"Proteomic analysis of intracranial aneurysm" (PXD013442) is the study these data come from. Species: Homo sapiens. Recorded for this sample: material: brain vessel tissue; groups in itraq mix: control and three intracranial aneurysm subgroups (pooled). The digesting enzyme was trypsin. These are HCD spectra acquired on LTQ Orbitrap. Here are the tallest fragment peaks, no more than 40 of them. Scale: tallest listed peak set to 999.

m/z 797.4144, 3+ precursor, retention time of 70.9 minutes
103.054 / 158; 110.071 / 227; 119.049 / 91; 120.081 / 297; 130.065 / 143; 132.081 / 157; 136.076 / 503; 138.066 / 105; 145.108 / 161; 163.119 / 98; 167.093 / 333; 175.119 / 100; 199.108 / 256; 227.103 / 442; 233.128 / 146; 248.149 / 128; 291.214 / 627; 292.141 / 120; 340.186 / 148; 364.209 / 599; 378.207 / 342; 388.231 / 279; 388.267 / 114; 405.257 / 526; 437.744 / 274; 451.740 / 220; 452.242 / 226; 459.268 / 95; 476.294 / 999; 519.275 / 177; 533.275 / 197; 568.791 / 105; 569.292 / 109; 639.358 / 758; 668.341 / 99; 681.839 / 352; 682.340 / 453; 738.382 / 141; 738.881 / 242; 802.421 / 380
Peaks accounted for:
291.21: y1 +K[iTRAQ4plex]
405.26: y2 +N
476.29: y3 +A
639.36: y4 +Y
802.42: y5 +Y
248.15: b2++ +[iTRAQ4plex]-RH[Carbamidomethyl]
378.21: b4++ +PY
451.74: b5++ +F
533.28: b6++ +Y
568.79: b7++ +A
681.84: b9++ +PE
738.38: b10++ +L
388.23: y2-NH3
459.27: y3-NH3
199.11: internal PE-CO
227.10: internal PE
292.14: internal H[Carbamidomethyl]P
340.19: internal PEL
110.07: immonium H
120.08: immonium F
136.08: immonium Y
145.11: intact tag
452.24: b5++ 13C
569.29: b7++ 13C
682.34: b9++ 13C
738.88: b10++ 13C
First choice: [iTRAQ4plex]-RH[Carbamidomethyl]PYFYAPELLYYANK[iTRAQ4plex] (0.40)